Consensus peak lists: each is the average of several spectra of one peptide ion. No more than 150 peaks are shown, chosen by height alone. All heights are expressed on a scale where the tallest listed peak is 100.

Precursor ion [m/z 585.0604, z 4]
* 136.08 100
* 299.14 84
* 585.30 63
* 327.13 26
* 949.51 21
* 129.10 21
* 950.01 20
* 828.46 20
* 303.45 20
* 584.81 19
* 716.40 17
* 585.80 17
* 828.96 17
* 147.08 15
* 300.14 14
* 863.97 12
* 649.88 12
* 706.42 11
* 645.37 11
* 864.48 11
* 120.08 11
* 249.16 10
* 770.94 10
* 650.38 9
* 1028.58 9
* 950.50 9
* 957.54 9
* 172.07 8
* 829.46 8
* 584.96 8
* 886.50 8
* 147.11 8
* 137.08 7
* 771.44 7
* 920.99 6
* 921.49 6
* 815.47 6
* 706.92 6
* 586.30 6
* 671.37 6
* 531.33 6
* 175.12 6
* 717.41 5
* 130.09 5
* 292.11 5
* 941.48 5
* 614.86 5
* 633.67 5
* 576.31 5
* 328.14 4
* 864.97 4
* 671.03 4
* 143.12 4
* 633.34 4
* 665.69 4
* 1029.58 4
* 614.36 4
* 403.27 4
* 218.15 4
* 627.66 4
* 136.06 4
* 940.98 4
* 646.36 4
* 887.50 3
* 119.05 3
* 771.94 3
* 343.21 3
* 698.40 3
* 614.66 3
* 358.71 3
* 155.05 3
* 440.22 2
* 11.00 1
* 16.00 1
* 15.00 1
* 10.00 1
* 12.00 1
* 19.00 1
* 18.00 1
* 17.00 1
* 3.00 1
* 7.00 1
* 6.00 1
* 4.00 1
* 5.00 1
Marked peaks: 147.11: y1+, 218.15: y2+, 403.27: y4+, 531.33: y5+, 645.37: y6+, 716.40: y7+, 358.71: y7++, 815.47: y8+, 886.50: y9+, 957.54: y10+, 1028.58: y11+, 614.36: y13++, 649.88: y14++, 706.42: y15++, 770.94: y16++, 828.46: y17++, 863.97: y18++, 576.31: y18+++, 920.99: y19++, 949.51: y20++, 633.34: y20+++, 671.03: y21+++, 327.13: b2+, 440.22: b3+, 129.10: y1-H2O+, 130.09: y1-NH3+, 940.98: y20-NH3++, 299.14: a2+, 172.07: internal-GN, 136.08: immonium Y, 137.08: immonium Y M+1, 300.14: a2+ M+1, 328.14: b2+ M+1, 614.86: y13++ M+1, 633.67: y20+++ M+1, 646.36: y6+ M+1, 650.38: y14++ M+1, 671.37: y21+++ M+1, 706.92: y15++ M+1, 717.41: y7+ M+1, 771.44: y16++ M+1, 771.94: y16++ M+2, 828.96: y17++ M+1, 829.46: y17++ M+2, 864.48: y18++ M+1, 864.97: y18++ M+2, 887.50: y9+ M+1, 921.49: y19++ M+1, 941.48: y20-NH3++ M+1, 950.01: y20++ M+1, 950.50: y20++ M+2, 1029.58: y11+ M+1
Leading candidate: YYLGNADEIAAKAAAVANQGKAK
Reliability: confident
Modifications: none
Formula: C103H165N29O33
Theoretical neutral mass: 2336.2125 Da
Backbone bonds with an ion: 19 of 22
Organism: Escherichia coli
Residues the ladder does not order: A11-K12, G20-K21

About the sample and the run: The sample derives from Escherichia coli. Dissociation method: HCD.